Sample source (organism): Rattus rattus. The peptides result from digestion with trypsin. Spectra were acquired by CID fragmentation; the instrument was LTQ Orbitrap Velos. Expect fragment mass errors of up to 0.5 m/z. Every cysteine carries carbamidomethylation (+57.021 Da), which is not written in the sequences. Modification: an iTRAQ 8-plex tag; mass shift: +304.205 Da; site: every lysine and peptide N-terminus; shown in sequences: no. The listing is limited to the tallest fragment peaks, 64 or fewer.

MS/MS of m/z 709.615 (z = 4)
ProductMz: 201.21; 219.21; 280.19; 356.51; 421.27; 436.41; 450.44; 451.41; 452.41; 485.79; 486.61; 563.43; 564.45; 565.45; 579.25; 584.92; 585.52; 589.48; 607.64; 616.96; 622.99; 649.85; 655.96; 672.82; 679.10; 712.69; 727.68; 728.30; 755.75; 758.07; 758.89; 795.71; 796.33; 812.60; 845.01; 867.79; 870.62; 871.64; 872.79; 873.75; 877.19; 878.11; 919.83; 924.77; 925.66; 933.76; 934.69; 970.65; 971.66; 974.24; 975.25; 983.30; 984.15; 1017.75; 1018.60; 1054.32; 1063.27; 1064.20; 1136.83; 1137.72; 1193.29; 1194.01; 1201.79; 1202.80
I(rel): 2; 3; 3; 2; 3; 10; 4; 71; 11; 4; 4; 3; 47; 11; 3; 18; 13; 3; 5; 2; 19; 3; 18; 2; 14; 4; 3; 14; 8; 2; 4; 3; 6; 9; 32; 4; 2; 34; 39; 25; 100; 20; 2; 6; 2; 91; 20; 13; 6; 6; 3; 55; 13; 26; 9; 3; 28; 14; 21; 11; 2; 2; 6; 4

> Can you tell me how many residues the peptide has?
It contains 19 residues.

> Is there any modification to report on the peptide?
No reportable modification.

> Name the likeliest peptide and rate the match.
NGLPEHTDPEDNEIVCFLK
Match probability: 99%

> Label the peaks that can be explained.
356.51 y3(2+), 436.41 y4(2+), 451.41 y1, 452.41 y1+i, 564.45 y2, 565.45 y2+i, 584.92 b8(2+), 589.48 b3, 812.60 b12(2+), 871.64 y4, 877.19 b13(2+), 933.76 b14(2+), 970.65 y5, 971.66 y5+i, 983.30 b15(2+), 1063.27 b16(2+), 1136.83 b17(2+), 1193.29 b18(2+)

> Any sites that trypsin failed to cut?
Zero.

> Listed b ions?
b3, b8, b12, b13, b14, b15, b16, b17 and b18.

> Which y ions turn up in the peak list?
y1, y2, y3, y4 and y5.

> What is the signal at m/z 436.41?
m/z 436.41: y4(2+), the last 4 residues (CFLK), charge 2+.